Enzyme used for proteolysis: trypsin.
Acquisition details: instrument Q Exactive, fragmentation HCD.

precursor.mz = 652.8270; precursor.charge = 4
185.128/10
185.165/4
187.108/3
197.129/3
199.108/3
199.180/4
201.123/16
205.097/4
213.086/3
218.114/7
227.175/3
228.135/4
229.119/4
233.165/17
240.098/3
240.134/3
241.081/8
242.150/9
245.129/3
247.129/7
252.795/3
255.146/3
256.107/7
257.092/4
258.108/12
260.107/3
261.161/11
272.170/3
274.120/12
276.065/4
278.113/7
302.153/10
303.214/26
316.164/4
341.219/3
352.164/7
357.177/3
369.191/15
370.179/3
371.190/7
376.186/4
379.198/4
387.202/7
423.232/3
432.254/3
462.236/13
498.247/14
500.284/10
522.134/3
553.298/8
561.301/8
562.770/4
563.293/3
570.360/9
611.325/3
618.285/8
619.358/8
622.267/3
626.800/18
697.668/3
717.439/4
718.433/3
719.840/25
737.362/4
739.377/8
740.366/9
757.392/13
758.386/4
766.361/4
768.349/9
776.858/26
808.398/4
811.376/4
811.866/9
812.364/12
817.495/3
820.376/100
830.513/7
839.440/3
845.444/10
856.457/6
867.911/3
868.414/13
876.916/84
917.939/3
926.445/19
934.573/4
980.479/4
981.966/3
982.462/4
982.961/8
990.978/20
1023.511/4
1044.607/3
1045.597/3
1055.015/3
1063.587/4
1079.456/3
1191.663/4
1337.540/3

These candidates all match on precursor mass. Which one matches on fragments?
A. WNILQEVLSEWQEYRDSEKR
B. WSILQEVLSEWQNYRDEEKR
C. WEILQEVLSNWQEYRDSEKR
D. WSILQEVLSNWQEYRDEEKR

D. In terms of matched b and y ions, the counts are 2 for A, 15 for B, 2 for C and 18 for D.

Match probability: 99%
Peak annotations: 199.180 int IL-CO | 201.123 int SI | 227.175 int IL | 229.119 int EV | 240.098 int QE-H2O | 242.150 int LQ | 256.107 b2-H2O | 258.108 int QE | 274.120 b2 | 303.214 y2 | 357.177 int QEV | 369.191 b3-H2O | 371.190 int LQE | 387.202 b3 | 432.254 y3 | 498.247 y7²⁺ | 500.284 b4 | 561.301 y4 | 562.770 y8²⁺ | 611.325 b5-NH3 | 618.285 y9-NH3²⁺ | 626.800 y9²⁺ | 719.840 y10²⁺ | 739.377 b6-H2O | 740.366 b6-NH3 | 757.392 b6 | 768.349 y11-NH3²⁺ | 776.858 y11²⁺ | 811.376 y12-H2O²⁺ | 811.866 y12-NH3²⁺ | 812.364 y12-NH3²⁺ 13C | 820.376 y12²⁺ | 839.440 b7-NH3 | 856.457 b7 | 867.911 y13-H2O²⁺ | 868.414 y13-NH3²⁺ | 876.916 y13²⁺ | 917.939 y14-NH3²⁺ | 926.445 y14²⁺ | 981.966 y15-H2O²⁺ | 982.462 y15-NH3²⁺ | 982.961 y15-NH3²⁺ 13C | 990.978 y15²⁺ | 1055.015 y16²⁺